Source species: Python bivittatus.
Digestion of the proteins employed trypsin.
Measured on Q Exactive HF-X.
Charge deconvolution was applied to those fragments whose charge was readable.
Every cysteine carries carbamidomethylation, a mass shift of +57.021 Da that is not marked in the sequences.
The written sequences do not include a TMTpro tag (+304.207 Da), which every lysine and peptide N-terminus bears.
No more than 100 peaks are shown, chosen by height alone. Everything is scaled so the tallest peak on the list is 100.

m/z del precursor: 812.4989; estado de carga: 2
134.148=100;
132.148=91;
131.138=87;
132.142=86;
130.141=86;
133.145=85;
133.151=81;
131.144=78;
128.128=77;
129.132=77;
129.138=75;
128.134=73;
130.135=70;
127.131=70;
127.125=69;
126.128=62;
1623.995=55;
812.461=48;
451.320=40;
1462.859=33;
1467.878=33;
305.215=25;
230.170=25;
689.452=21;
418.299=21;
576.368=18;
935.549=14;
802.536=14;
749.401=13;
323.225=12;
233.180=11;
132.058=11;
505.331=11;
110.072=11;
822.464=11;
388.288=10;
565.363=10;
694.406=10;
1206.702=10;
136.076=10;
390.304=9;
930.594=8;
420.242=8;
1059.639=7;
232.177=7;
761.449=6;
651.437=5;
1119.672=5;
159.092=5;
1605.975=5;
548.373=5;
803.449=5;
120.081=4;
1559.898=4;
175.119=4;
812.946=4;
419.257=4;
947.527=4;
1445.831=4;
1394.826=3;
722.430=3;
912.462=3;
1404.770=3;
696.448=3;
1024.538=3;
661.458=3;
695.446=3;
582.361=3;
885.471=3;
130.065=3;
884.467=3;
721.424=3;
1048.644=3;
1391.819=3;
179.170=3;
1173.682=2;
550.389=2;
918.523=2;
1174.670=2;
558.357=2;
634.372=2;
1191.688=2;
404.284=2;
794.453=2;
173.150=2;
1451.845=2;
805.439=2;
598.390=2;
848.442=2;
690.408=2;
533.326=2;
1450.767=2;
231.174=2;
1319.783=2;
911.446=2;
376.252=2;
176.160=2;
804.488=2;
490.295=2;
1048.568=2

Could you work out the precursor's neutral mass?
From (m/z − 1.00728) × 2 we get 1622.983 Da.

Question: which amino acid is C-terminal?
K, that is, lysine.

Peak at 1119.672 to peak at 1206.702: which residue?
The match is serine (S): gap 87.030, residue mass 87.032.

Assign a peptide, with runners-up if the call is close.
LSAILQENK
Match confidence: very strong, 99%

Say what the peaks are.
126.13 (reporter) | 127.13 (reporter) | 127.13 (reporter) | 128.13 (reporter) | 128.13 (reporter) | 129.13 (reporter) | 129.14 (reporter) | 130.14 (reporter) | 130.14 (reporter) | 131.14 (reporter) | 131.14 (reporter) | 132.14 (reporter) | 132.15 (reporter) | 133.15 (reporter) | 133.15 (reporter) | 134.15 (reporter) | 305.22 (cleaved tag) | 390.30 (a1) | 418.30 (b1) | 451.32 (y1) | 505.33 (b2) | 548.37 (a3) | 558.36 (b3-18) | 565.36 (y2) | 576.37 (b3) | 661.46 (a4) | 689.45 (b4) | 694.41 (y3) | 802.54 (b5) | 805.44 (y4-17) | 822.46 (y4) | 918.52 (y5-17) | 930.59 (b6) | 935.55 (y5) | 1059.64 (b7) | 1119.67 (y7) | 1173.68 (b8) | 1206.70 (y8) | 1624.00 (p)

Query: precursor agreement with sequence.
Theoretical m/z = 812.4999, thus error = -1.2 ppm.

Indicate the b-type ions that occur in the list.
b1, b2, b3, b4, b5, b6, b7 and b8.

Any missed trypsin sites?
No missed cleavages.

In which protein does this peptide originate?
General vesicular transport factor p115 (USO1, A0A9F2R6Z6), residues 861 to 869.